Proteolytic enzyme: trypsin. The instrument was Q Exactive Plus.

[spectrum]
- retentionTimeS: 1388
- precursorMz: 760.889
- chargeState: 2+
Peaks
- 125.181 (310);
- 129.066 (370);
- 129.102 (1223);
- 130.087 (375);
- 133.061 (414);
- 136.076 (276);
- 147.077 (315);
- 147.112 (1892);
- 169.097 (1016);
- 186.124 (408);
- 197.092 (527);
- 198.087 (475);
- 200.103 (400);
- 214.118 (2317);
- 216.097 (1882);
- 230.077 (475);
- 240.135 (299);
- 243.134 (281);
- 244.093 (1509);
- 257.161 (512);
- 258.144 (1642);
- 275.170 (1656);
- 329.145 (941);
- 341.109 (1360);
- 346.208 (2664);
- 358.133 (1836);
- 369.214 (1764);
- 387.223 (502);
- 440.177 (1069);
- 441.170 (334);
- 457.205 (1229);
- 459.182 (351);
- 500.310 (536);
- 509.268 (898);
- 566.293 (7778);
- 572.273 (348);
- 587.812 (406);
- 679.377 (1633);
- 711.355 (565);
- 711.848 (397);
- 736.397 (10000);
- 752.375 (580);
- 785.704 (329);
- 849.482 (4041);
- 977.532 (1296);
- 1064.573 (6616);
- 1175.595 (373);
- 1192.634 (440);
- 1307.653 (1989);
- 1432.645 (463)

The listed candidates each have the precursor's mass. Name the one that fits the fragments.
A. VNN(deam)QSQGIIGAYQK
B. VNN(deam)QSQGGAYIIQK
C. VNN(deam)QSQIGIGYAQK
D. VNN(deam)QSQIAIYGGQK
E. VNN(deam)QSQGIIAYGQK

Which one? C, VNN(deam)QSQIGIGYAQK.

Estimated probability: 99%
Fragment matches:
ion	m/z
y(1)-H2O	129.102
y(1)-NH3	130.087
Y immonium	136.076
y(1)	147.112
a(2)	186.124
b(2)-NH3	197.092
internal QS-H2O	198.087
internal AQ	200.103
b(2)	214.118
internal QS	216.097
internal NN(deam)	230.077
internal N(deam)Q	244.093
y(2)-H2O	257.161
y(2)-NH3	258.144
y(2)	275.170
b(3)	329.145
y(3)	346.208
internal NN(deam)Q	358.133
b(4)-NH3	440.177
b(4)	457.205
internal N(deam)QSQ	459.182
y(4)	509.268
y(5)	566.293
y(11)-H2O(2+)	587.812
y(6)	679.377
y(13)(2+)	711.355
y(7)	736.397
precursor-NH3(2+)	752.375
y(8)	849.482
y(9)	977.532
y(10)	1064.573
y(11)-NH3	1175.595
y(11)	1192.634
y(12)	1307.653